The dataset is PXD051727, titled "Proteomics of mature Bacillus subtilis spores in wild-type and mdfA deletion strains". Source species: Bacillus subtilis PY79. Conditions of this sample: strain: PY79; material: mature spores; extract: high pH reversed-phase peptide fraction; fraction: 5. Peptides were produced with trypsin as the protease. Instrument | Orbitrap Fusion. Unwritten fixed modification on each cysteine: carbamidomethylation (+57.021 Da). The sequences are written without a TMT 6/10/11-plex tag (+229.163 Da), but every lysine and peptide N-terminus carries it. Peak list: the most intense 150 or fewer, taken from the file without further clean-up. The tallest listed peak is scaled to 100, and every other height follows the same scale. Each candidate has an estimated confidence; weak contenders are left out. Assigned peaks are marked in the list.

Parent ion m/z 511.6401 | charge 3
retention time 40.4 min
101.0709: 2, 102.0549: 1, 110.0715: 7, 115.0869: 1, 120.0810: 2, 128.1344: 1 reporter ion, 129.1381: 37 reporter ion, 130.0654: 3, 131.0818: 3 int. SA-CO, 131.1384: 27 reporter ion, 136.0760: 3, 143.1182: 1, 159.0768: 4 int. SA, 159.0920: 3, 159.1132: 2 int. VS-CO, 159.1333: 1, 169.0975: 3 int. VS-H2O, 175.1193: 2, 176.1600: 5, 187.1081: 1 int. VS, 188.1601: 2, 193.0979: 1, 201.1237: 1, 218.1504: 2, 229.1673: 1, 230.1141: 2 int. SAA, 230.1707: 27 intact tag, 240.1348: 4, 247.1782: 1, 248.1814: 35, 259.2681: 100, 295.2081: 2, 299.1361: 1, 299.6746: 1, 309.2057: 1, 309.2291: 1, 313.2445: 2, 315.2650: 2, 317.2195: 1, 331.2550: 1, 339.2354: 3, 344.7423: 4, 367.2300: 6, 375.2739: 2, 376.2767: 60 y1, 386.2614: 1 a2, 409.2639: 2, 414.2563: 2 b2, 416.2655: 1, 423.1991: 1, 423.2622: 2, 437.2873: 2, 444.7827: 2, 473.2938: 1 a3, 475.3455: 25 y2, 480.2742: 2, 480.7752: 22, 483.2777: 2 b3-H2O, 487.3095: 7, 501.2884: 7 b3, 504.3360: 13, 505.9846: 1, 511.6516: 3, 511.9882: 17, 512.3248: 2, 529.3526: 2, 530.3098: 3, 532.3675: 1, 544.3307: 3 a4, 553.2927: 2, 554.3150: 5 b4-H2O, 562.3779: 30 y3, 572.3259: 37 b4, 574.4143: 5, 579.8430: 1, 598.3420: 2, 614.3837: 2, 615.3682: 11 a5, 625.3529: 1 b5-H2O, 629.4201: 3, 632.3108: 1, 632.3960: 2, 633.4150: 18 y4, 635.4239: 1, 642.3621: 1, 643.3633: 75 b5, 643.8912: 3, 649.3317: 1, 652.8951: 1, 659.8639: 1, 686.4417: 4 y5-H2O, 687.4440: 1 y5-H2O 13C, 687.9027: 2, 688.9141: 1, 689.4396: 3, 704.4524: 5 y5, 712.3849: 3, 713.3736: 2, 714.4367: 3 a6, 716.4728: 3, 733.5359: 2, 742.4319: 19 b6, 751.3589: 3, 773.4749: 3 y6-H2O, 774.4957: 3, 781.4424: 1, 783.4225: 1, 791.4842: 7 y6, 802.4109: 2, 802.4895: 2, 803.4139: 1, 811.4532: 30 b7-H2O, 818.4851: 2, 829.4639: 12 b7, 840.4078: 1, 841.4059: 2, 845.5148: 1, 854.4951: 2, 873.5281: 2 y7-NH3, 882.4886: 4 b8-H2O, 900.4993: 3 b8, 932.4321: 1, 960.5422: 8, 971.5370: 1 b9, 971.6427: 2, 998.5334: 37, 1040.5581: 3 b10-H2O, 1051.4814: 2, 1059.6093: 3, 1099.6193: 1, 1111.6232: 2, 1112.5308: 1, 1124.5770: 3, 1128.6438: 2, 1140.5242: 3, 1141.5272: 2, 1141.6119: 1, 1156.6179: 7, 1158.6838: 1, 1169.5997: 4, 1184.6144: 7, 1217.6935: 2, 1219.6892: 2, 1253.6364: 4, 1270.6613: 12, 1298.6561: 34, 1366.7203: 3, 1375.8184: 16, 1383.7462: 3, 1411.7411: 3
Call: PSSAAVSAASVK, 99%
Intensity explained: 48% | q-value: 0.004 | Organism: Bacillus subtilis | Precursor neutral mass: 1531.898 Da